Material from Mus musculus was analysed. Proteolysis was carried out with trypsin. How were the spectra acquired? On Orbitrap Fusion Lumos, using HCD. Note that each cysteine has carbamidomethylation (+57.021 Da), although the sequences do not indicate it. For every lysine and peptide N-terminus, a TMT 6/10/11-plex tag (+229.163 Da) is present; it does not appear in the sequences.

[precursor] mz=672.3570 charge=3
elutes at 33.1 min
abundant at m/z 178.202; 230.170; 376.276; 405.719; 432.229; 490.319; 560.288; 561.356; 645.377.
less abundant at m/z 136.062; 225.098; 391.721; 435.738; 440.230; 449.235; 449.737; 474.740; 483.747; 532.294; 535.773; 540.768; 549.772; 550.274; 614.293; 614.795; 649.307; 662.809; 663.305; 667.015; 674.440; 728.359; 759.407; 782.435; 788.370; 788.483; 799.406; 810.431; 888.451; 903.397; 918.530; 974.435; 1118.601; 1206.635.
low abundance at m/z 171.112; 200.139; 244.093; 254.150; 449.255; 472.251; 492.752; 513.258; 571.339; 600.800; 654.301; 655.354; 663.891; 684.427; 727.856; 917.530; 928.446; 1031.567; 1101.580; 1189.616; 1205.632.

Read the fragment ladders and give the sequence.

The precursor, m/z 672.3570 with charge state 3+, has neutral mass 2014.049 Da.

y fragments, read from the C-terminus, starting with one water and one proton (19.018):
y1 376.276: +357.258 = K(+229.16)
y2 490.319: +114.043 = N
y3 561.356: +71.037 = A
y4 674.440: +113.084 = L/I
y5 788.483: +114.043 = N
y6 917.530: +129.047 = E
y7 1031.567: +114.037 = N
y8 1118.601: +87.034 = S
y9 1205.632: +87.031 = S
Gap between the last y ion and the whole peptide (MH+): 809.42 = a stretch that the mass alone does not identify

b ladder, read from the N-terminal end, beginning with a proton (1.007):
b2 432.229: +431.222 = a gap (could be A + M, or D + S, after taking off the terminal +229.16, in either order)
b3 560.288: +128.059 = Q
b5 810.431: +250.143 = a gap (could be H + L/I, in either order)

From these steps alone: [gap 431.222]Q[gap 250.143]SSNENLANK. Any L could be I.

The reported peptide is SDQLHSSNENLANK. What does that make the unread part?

- [TMT6plex]-SD: calculated 431.222, observed 431.222
- LH: calculated 250.143, observed 250.143
Whole peptide: calculated 2014.049 Da, measured 2014.049.

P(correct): 99%
Marked peaks: int HS (225.098); tag ion (230.170); int DQ (244.093); y1 (376.276); b5^2+ (405.719); b2 (432.229); b6-H2O^2+ (440.230); b6^2+ (449.235); b7-H2O^2+ (483.747); y2 (490.319); b7^2+ (492.752); a3 (532.294); b8-H2O^2+ (540.768); b8^2+ (549.772); b3 (560.288); y3 (561.356); b9^2+ (614.293); y4 (674.440); b11^2+ (727.856); a5 (782.435); y5 (788.483); b5 (810.431); y6 (917.530); y7 (1031.567); y8-NH3 (1101.580); y8 (1118.601); y9 (1205.632)